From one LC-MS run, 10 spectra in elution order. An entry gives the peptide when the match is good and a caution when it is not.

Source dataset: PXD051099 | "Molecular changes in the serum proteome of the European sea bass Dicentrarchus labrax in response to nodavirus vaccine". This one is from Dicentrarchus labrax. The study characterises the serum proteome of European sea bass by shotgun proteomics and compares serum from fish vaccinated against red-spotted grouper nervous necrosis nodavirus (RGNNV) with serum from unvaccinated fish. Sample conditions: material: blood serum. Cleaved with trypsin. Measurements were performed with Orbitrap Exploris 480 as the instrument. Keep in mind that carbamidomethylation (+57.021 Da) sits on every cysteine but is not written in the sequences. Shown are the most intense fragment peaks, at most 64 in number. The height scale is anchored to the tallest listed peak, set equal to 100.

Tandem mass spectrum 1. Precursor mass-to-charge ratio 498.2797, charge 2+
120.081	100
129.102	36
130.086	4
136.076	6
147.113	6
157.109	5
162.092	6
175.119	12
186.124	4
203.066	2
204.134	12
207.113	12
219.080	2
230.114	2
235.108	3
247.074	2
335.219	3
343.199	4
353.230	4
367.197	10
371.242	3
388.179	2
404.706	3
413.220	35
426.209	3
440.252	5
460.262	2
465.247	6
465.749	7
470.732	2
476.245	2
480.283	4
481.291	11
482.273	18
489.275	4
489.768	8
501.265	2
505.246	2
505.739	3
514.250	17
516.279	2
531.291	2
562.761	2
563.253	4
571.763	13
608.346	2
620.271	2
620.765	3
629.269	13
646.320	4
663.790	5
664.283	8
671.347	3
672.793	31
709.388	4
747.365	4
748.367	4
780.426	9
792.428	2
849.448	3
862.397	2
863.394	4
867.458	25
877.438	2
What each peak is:
129.102  y1-H2O
130.086  y1-NH3
136.076  immonium Y
147.113  y1
186.124  y2-H2O
204.134  y2
367.197  y3
480.283  y4
489.275  parent-H2O(2+)
489.768  parent-NH3(2+)
516.279  b5
608.346  y5
709.388  y6
780.426  y7
792.428  b7
849.448  b8
867.458  y8
Candidates, best first:
1) KSATQLYGK | 99%
Calculated monoisotopic mass: 994.5447 Da
Observed mass: 994.545 Da

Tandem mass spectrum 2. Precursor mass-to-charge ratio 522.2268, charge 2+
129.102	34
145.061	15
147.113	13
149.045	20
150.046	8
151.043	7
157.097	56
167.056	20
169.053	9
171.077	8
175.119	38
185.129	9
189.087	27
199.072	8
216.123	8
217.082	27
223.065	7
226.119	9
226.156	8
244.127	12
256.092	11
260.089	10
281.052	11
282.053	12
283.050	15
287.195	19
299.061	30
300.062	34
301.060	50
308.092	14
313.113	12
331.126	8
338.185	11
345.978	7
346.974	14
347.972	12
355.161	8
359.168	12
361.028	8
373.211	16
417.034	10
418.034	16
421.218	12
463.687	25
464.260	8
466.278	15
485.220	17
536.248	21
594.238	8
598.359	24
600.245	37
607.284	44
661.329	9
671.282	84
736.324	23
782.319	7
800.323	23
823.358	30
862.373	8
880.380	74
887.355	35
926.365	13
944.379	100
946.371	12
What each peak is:
129.102  a2
157.097  b2
175.119  y1
226.119  b3-H2O
244.127  b3
338.185  y2
355.161  b4-H2O
421.218  y3-CH4SO
463.687  y8-H2O(2+)
485.220  y3
536.248  y4-CH4SO
600.245  y4
607.284  y5-CH4SO
671.282  y5
736.324  y6-CH4SO
782.319  y6-H2O
800.323  y6
823.358  y7-CH4SO
880.380  y8-CH4SO
887.355  y7
926.365  y8-H2O
944.379  y8
Candidates, best first:
1) VGSEADM(+15.99)YR | 99%
Calculated monoisotopic mass: 1042.4390 Da
Observed mass: 1042.439 Da

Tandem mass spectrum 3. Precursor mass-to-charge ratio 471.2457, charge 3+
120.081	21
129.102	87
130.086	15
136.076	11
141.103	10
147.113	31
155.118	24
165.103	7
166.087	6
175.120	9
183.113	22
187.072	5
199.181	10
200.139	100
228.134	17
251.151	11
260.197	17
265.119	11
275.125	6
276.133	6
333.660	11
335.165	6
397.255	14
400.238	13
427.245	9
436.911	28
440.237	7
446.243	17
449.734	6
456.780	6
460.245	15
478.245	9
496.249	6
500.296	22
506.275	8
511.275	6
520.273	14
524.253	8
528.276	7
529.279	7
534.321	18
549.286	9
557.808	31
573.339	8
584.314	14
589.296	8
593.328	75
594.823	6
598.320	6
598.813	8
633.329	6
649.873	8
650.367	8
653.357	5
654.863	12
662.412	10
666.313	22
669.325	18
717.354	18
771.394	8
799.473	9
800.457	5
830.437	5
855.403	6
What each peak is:
120.081  immonium F
129.102  y1-H2O
130.086  y1-NH3
136.076  immonium Y
147.113  y1
335.165  y5(2+)
478.245  b9(2+)
669.325  y5
Candidates, best first:
1) SKVNKADPDFYK | 90%
Calculated monoisotopic mass: 1410.7143 Da
Observed mass: 1410.715 Da

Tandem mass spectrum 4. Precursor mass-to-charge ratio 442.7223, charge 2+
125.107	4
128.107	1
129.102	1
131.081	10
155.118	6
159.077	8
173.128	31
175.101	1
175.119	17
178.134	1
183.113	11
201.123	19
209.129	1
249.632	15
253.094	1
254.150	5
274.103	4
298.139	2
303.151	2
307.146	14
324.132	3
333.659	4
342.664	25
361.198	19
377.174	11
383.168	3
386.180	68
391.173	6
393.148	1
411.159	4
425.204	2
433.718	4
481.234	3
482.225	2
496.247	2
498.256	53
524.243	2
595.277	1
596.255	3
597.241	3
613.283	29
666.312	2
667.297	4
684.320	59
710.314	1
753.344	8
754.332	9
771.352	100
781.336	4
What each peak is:
131.081  SA-CO internal
159.077  SA internal
173.128  a2
175.119  y1
183.113  b2-H2O
201.123  b2
253.094  DH internal
254.150  b3-H2O
274.103  SAD internal
298.139  y4-H2O(2+)
307.146  y4(2+)
324.132  ADH internal
333.659  y5-H2O(2+)
342.664  y5(2+)
361.198  y2
377.174  y6-H2O(2+)
386.180  y6(2+)
411.159  SADH internal
433.718  parent-H2O(2+)
481.234  y3-NH3
496.247  a5
498.256  y3
524.243  b5
595.277  y4-H2O
596.255  y4-NH3
613.283  y4
666.312  y5-H2O
667.297  y5-NH3
684.320  y5
753.344  y6-H2O
754.332  y6-NH3
771.352  y6
Candidates, best first:
1) LSADHWR | 99%
Calculated monoisotopic mass: 883.4300 Da
Observed mass: 883.430 Da

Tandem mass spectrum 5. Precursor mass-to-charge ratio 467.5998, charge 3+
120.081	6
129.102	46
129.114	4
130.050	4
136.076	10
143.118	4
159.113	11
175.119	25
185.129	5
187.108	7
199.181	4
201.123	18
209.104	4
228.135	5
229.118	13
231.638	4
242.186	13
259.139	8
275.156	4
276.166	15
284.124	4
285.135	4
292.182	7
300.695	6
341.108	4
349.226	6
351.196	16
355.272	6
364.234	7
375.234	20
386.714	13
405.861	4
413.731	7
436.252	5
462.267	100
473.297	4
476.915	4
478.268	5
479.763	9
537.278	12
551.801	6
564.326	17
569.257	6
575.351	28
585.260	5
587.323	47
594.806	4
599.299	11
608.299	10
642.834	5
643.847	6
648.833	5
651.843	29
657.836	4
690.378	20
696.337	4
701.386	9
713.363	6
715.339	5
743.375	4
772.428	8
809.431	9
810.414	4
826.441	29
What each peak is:
129.114  immonium R
175.119  y1
231.638  y4(2+)
242.186  b2
259.139  y2-NH3
276.166  y2
292.182  b5(2+)
355.272  b3
375.234  y3
462.267  y4
575.351  y5
690.378  y6
826.441  b7
Candidates, best first:
1) LKINNQDISVTR | 99%
Calculated monoisotopic mass: 1399.7783 Da
Observed mass: 1399.778 Da

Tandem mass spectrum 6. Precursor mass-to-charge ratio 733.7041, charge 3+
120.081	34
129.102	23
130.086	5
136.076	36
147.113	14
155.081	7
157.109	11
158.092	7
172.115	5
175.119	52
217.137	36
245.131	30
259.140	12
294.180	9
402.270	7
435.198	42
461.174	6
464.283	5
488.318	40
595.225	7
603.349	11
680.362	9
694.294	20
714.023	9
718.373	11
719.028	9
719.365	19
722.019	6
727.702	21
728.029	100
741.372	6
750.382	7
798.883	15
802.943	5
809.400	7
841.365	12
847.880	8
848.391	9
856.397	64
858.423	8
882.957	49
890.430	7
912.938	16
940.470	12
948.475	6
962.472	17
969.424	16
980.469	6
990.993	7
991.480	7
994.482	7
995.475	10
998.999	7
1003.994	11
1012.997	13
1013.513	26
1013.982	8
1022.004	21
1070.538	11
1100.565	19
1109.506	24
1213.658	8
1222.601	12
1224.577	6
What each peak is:
120.081  immonium F
136.076  immonium Y
157.109  y1-H2O
158.092  y1-NH3
175.119  y1
259.140  y2-NH3
435.198  b3
488.318  y4
595.225  b4
603.349  y5
694.294  b5
718.373  y6
727.702  parent-H2O(3+)
728.029  parent-NH3(3+)
741.372  b12(2+)
798.883  b13(2+)
802.943  y14(2+)
841.365  b6
847.880  b14-NH3(2+)
856.397  b14(2+)
882.957  y15(2+)
912.938  b15(2+)
940.470  y16(2+)
962.472  b16(2+)
969.424  b7
1003.994  b17-H2O(2+)
1012.997  b17(2+)
1022.004  y17(2+)
1100.565  y10-NH3
1213.658  y11-NH3
Candidates, best first:
1) RYDCVFQLSGVRDDIVTR | 99%
Calculated monoisotopic mass: 2198.0902 Da
Observed mass: 2198.090 Da
Probably mixed in: MLIDGQEYDGVVK, 2+, precursor 733.86. Ions: y1 147.113, b2 245.131, y4 402.270, y6 680.362, y7 809.400, y9 994.482, y10 1109.506, y11 1222.601

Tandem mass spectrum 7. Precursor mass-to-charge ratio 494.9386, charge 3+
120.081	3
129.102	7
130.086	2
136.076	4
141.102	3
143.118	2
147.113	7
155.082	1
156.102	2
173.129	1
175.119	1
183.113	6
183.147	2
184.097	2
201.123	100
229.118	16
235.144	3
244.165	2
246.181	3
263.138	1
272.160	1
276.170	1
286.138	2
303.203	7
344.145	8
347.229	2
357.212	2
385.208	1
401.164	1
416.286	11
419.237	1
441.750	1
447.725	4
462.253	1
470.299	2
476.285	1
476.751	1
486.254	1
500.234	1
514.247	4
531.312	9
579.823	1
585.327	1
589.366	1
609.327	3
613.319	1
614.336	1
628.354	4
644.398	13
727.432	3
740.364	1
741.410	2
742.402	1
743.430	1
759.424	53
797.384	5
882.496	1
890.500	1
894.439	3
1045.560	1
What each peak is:
120.081  immonium F
129.102  y1-H2O
130.086  y1-NH3
147.113  y1
276.170  b2
347.229  y3
447.725  y8(2+)
462.253  y4
476.285  b4
589.366  b5
609.327  y5
740.364  y6
797.384  y7
894.439  y8
Candidates, best first:
1) FKTVLPGMFDSLK | 90%
Calculated monoisotopic mass: 1481.7952 Da
Observed mass: 1481.794 Da
Probably mixed in: DLDLDLGVK, 2+, precursor 494.27. Ions: b2 229.118, y2 246.181, y3 303.203, b3 344.145, y4 416.286, y5 531.312, y6 644.398, y7 759.424

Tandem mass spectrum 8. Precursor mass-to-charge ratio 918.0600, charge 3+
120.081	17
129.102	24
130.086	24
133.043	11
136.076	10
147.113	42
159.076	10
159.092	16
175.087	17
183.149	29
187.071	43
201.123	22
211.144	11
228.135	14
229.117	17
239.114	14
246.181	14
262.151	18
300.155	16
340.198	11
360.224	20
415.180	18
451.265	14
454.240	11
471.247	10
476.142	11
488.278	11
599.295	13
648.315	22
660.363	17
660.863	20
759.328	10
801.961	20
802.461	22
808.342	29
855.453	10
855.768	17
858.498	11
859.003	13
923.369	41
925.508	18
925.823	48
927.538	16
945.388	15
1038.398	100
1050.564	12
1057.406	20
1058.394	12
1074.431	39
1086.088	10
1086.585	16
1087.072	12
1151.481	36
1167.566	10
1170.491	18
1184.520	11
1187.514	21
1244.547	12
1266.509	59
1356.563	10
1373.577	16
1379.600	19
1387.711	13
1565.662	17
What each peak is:
129.102  y1-H2O
130.086  y1-NH3
133.043  immonium C(cam)
147.113  y1
159.076  GE-CO internal
159.092  immonium W
187.071  GE internal
201.123  LD-CO internal
228.135  b2
229.117  LD internal
246.181  y2
300.155  EIG internal
360.224  y3
415.180  GELD internal
471.247  ELDI internal
476.142  CGEE internal
488.278  y4
599.295  b5
648.315  y5
759.328  b6
808.342  y6
923.369  y7
945.388  b8
1038.398  y8
1057.406  b9-NH3
1074.431  b9
1151.481  y9
1170.491  b10-NH3
1187.514  b10
1244.547  b11
1266.509  y10
1356.563  b12-NH3
1373.577  b12
1379.600  y11
1565.662  y13
Candidates, best first:
1) LNWGQCGEEIGELDIDDCCQNVK | 99%
Calculated monoisotopic mass: 2751.1575 Da
Observed mass: 2751.158 Da

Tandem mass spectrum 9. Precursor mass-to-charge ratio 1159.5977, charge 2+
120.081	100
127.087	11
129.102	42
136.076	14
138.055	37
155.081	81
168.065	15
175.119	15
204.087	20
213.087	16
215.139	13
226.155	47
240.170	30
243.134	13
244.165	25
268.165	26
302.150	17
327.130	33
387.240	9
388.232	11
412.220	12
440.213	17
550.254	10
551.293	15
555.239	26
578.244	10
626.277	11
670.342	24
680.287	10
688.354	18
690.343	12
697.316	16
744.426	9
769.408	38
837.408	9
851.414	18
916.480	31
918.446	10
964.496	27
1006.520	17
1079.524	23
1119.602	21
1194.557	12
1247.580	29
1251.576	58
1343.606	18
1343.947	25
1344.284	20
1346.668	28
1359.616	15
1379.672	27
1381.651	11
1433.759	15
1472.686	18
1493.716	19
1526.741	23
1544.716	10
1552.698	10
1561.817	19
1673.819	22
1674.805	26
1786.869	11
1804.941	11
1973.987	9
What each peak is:
120.081  immonium F
129.102  y1-H2O
226.155  y2-H2O
244.165  y2
744.426  y7
1006.520  y9
1119.602  y10
1433.759  y13
1561.817  y14
1804.941  y17
Candidates, best first:
1) TDSPLGSVQSNIIFDATNTLPK | 90%
Calculated monoisotopic mass: 2317.1802 Da
Observed mass: 2317.181 Da

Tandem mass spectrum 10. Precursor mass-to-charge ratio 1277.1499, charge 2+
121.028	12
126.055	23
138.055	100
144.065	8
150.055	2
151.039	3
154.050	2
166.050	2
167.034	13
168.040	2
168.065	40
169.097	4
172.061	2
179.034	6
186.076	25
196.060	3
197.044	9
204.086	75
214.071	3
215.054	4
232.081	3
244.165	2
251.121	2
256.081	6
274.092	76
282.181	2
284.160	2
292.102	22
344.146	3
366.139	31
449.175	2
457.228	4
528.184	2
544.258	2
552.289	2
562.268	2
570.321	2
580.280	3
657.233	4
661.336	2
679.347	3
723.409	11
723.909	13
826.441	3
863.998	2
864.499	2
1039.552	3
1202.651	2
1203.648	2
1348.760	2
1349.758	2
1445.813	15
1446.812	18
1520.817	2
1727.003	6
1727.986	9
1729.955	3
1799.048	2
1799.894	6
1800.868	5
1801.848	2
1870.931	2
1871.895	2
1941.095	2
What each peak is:
344.146  b3
457.228  b4
570.321  b5
1799.894  y16
1870.931  y17
Candidates, best first:
1) DIDLIIAPEYSAGNMFETLTLAR | 60%
Observed mass: 2552.285 Da